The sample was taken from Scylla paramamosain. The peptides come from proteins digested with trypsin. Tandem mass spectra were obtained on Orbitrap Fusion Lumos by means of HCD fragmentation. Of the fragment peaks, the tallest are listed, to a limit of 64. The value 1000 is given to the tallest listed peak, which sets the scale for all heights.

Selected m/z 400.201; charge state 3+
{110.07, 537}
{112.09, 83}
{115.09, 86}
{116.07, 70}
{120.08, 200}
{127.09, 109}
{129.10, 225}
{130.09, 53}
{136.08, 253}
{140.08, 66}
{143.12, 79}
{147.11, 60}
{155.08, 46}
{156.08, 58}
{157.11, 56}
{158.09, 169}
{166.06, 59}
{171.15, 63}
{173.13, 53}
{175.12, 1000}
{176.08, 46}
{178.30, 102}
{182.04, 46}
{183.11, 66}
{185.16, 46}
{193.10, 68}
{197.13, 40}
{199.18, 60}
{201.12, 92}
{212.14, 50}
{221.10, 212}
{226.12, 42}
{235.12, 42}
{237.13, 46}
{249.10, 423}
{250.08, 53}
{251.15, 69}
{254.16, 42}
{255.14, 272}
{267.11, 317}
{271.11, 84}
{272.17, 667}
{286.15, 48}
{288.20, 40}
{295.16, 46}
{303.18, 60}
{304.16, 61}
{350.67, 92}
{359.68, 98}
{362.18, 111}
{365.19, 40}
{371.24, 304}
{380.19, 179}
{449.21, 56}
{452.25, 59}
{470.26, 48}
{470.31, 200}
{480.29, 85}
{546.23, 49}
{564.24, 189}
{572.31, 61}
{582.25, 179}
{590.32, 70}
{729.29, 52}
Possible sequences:
#1 EHLSDM[+15.9949]VVPR | 0.99
Modifications: oxidation on M6
Intensity explained: 62%
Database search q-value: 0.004
Protein: V-type proton ATPase subunit C (O3P69_009993, A0AAW0SPP5)
Protein's organism: Scylla paramamosain
Peptide ends: one end was not made by the enzyme
Order not fixed by the main ion series: E1-H2, S4-D5
Explained peaks:
| m/z | ion |
|---|---|
| 110.07 | immonium H |
| 112.09 | immonium R-NH3 |
| 157.11 | y1-H2O |
| 158.09 | y1-NH3 |
| 173.13 | internal LS-CO |
| 175.12 | y1 |
| 183.11 | internal LS-H2O |
| 197.13 | internal VP |
| 201.12 | internal LS |
| 249.10 | b2-H2O |
| 251.15 | internal HL |
| 254.16 | y2-H2O |
| 255.14 | y2-NH3 |
| 267.11 | b2 |
| 272.17 | y2 |
| 362.18 | b3-H2O |
| 371.24 | y3 |
| 380.19 | b3 |
| 449.21 | b4-H2O |
| 470.31 | y4 |
| 564.24 | b5-H2O |
| 582.25 | b5 |
| 729.29 | b6 |